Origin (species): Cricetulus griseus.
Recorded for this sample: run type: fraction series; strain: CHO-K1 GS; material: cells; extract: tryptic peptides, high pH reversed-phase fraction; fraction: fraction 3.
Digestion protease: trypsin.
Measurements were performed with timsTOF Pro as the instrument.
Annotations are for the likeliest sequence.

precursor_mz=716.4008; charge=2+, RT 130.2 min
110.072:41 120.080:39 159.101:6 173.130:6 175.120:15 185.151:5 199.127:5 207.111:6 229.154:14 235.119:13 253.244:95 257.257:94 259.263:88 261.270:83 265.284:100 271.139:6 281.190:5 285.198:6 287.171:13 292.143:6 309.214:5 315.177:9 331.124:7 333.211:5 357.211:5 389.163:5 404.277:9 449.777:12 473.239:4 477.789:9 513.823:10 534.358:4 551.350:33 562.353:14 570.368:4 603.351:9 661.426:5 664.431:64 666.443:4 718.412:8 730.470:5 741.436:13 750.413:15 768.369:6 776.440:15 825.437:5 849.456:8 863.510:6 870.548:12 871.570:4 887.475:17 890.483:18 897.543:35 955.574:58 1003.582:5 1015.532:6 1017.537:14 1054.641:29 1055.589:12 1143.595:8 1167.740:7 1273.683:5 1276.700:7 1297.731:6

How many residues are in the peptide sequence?
Length: 10 residues.

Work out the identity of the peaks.
768.37 is y7, 404.28 is b1, 551.35 is b2, 664.43 is b3, 449.78 is b5^2+, 955.57 is b6, 1054.64 is b7, 1167.74 is b8, 110.07 is Imm-H, 120.08 is Imm-F

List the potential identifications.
{"(tmtpro)-VFIPHGVIMD": 0.99}

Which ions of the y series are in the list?
y7.

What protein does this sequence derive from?
Hypoxanthine-guanine phosphoribosyltransferase (HPRT1, P00494), residues 35 to 44.

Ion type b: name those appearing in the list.
b1, b2, b3, b5, b6, b7 and b8.

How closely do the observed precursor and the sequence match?
Expected m/z 716.4031; deviation -3.2 ppm.